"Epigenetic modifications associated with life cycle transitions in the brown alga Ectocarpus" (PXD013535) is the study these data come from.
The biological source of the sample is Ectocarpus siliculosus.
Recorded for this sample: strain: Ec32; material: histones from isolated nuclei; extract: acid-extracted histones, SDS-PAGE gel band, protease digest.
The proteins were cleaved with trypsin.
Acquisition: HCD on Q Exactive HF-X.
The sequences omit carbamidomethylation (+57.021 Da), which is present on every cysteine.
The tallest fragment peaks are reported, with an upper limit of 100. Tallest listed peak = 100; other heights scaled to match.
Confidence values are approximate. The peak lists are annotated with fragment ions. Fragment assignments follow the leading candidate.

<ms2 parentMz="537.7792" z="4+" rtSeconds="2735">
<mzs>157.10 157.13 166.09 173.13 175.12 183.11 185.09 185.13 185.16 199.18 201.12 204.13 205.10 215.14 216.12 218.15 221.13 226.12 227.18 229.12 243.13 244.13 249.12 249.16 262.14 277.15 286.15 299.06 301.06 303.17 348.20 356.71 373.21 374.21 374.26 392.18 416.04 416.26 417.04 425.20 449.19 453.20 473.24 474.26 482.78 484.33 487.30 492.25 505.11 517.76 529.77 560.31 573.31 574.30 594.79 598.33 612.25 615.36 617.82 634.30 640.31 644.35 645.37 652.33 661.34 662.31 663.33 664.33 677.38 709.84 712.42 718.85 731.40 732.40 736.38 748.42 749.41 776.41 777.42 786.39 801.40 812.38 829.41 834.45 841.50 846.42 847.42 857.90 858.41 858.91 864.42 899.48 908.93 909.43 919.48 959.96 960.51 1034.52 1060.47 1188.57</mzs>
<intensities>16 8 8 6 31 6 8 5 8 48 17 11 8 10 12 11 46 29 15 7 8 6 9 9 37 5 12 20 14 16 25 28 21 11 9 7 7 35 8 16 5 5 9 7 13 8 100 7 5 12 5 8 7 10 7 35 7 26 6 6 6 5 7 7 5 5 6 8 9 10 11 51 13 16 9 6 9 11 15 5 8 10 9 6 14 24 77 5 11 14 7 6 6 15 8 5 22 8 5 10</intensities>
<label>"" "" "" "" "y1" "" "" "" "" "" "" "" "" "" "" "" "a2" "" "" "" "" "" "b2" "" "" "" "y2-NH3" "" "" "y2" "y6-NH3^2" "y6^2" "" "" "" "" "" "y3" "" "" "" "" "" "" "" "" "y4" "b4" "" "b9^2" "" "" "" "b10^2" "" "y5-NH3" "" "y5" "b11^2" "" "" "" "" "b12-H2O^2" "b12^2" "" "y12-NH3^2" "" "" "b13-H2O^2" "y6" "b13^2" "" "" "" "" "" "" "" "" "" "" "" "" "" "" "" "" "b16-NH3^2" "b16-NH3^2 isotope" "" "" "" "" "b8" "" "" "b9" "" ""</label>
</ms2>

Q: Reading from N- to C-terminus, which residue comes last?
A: Arginine, symbol R.

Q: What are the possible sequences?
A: TFKDKEGIDLSSDPQALQR
Reliability: 0.99